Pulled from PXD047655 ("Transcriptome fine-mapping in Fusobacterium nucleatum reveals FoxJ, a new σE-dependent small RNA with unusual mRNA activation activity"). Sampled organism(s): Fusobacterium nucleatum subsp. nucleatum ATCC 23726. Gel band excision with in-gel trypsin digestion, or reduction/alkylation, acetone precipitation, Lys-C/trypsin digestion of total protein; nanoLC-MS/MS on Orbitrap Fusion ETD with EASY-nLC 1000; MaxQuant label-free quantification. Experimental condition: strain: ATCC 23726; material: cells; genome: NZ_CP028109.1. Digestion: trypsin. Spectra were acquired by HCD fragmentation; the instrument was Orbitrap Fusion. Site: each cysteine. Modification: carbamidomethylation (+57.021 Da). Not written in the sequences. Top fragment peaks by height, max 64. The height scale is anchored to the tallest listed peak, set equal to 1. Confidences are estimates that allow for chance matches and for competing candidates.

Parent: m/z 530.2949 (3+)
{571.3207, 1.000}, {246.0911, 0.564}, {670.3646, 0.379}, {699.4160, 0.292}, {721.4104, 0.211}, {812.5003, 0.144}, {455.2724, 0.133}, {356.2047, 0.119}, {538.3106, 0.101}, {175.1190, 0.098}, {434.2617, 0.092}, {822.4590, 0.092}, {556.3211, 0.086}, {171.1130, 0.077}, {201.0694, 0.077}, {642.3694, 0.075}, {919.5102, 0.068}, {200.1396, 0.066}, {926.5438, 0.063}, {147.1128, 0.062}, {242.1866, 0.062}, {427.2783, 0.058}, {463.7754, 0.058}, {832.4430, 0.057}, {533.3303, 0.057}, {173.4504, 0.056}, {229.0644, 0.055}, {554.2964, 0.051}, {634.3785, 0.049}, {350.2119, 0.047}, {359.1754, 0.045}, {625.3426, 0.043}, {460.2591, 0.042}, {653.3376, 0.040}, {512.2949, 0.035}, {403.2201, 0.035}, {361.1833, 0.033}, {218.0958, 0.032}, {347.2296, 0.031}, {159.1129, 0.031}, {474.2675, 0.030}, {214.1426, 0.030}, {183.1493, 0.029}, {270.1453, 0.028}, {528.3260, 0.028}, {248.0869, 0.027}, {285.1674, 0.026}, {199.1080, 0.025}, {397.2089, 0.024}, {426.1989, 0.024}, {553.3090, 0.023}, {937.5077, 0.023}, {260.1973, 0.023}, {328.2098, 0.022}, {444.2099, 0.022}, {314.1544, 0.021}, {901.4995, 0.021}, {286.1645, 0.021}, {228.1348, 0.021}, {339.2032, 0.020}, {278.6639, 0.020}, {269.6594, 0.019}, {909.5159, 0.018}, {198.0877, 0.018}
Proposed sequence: RQAVTNPTSTVSSIK
Estimated confidence: 99%
PTMs: none
Elemental formula: C66H117N21O24
Matched intensity: 37%
Cleavages seen: 13 of 14
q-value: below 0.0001
Taxon: Fusobacterium nucleatum
Fragment annotation: b6 670.3646 | y7 721.4104 | b4 455.2724 | b3 356.2047 | b5-H2O 538.3106 | y4 434.2617 | y8 822.4590 | b5 556.3211 | a6 642.3694 | y9 919.5102 | y1 147.1128 | y2-H2O 242.1866 | a4 427.2783 | y5 533.3303 | y6 634.3785 | y9++ 460.2591 | b6-NH3 653.3376 | y8-NH3++ 403.2201 | y3 347.2296 | a5 528.3260 | b2 285.1674 | y2 260.1973 | a3 328.2098 | y9-H2O 901.4995 | b5++ 278.6639 | b5-H2O++ 269.6594
Probably co-isolated: MNIKPIGER/2 at m/z 529.29, with y1 175.1190 | b2 246.0911 | b3 359.1754 | y3 361.1833 | y4 474.2675 | y5 571.3207 | y6 699.4160 | y7 812.5003 | y8 926.5438